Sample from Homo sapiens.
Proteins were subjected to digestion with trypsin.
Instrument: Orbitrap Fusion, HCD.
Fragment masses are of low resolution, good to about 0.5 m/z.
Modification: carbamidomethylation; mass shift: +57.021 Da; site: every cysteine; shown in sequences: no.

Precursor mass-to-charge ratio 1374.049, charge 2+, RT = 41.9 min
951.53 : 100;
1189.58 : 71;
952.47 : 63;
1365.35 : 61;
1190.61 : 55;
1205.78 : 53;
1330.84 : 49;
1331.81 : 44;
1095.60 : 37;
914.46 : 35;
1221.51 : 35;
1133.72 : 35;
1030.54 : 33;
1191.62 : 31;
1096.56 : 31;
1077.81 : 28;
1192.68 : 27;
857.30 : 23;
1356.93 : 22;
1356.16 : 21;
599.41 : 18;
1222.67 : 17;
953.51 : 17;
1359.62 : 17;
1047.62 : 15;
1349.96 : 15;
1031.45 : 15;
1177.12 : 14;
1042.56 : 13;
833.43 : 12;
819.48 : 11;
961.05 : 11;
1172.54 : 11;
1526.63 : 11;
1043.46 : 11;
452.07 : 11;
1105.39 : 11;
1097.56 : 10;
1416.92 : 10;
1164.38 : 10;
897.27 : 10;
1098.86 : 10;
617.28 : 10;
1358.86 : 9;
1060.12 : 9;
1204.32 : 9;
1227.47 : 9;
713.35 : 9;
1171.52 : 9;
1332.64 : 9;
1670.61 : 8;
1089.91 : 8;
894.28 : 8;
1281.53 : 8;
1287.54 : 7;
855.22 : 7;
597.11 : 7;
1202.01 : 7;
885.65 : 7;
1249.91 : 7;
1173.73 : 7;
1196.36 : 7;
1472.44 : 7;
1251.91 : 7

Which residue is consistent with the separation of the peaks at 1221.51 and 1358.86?
They sit 137.35 apart, and that matches histidine (H) (residue mass 137.06).

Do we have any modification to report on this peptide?
No.

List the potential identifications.
- SSYGSGGGSYGSGGGGGGHGSYGSGSSSGGYR | near certain, 99%

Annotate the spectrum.
1365.35: parent-H2O++
1205.78: y_29++ or b_30++
1330.84: y_31++
914.46: y_10+
1221.51: y_13+
1133.72: y_27++
857.30: y_9+
1222.67: y_13+ M+1
1047.62: b_12+
1177.12: y_28++ or b_29++
1526.63: b_19+
452.07: y_4+
1105.39: y_26++ or b_27++
1164.38: y_12+
1358.86: y_14+
713.35: y_7+
1670.61: b_21+
894.28: y_21++
1472.44: y_16+